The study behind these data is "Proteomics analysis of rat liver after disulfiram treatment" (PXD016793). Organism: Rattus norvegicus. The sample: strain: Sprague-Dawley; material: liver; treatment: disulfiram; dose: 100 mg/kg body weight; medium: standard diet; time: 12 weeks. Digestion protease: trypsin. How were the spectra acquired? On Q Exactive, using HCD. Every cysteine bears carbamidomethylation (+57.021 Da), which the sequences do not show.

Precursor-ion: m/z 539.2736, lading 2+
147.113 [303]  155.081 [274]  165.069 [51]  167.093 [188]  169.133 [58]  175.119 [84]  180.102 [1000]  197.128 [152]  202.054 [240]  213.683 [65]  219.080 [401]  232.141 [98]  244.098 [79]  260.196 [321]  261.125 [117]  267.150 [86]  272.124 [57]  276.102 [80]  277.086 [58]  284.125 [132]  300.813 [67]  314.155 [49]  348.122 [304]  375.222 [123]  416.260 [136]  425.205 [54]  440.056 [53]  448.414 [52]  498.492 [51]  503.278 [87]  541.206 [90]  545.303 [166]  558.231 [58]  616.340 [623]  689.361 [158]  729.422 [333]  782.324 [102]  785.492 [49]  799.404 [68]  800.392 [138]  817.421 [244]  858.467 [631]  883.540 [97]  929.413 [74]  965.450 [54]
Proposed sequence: IM[Oxidation]QWQDIK
ID confidence: 99%
Mods: oxidation on M2 | Formula: C48H76N12O14S | Calculated monoisotopic mass: 1076.5325 Da | Intensity explained: 23% | Cleavages seen: 6 of 7 | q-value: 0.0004 | Measured neutral mass: 1076.533 Da | Order not shown by the fragments: I1-M2
Peak labels:
y1 +K 147.113
y2 +I 260.196
y3 +D 375.222
y4 +Q 503.278
y5 +W 689.361
y6 +Q 817.421
b2 +IM[Oxidation] 261.125
y6-H2O 799.404
y6-NH3 800.392
b2-CH4SO 197.128
b4-NH3 558.231
Probable co-eluting peptide: AM[Oxidation]EIAEALGR [z=2] - y1 175.119, b2 219.080, y2 232.141, b3 348.122, y4 416.260, y5 545.303, y6 616.340, y7 729.422, y8 858.467